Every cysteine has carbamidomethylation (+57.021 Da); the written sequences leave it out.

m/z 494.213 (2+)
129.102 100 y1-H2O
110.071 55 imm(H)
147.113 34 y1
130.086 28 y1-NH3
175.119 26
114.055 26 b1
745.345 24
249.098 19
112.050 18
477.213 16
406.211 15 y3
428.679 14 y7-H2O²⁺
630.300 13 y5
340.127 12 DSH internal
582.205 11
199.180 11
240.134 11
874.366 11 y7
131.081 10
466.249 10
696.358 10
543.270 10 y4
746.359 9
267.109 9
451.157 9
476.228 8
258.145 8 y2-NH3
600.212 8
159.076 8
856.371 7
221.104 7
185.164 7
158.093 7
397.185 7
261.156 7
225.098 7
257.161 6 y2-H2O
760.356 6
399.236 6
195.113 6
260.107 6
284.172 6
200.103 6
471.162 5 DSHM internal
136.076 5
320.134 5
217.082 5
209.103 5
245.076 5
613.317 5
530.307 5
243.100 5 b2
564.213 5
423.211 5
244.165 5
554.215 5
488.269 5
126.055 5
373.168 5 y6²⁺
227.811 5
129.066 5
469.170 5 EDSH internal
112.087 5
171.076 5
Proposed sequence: [Acetyl]-AEDSHMQK - 0.99
Calculated mass: 986.4127 Da | Cleavages seen: 6 of 7 | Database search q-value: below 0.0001 | Source protein: Pleckstrin homology-like domain family B member 2 (Phldb2, Q8K1N2) | Location: 2-9 | Precursor neutral mass: 986.411 Da

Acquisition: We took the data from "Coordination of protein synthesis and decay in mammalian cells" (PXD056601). The origin of the sample is Mus musculus. Cleavage enzyme: trypsin. Instrument: Orbitrap Exploris 480; fragmentation: HCD.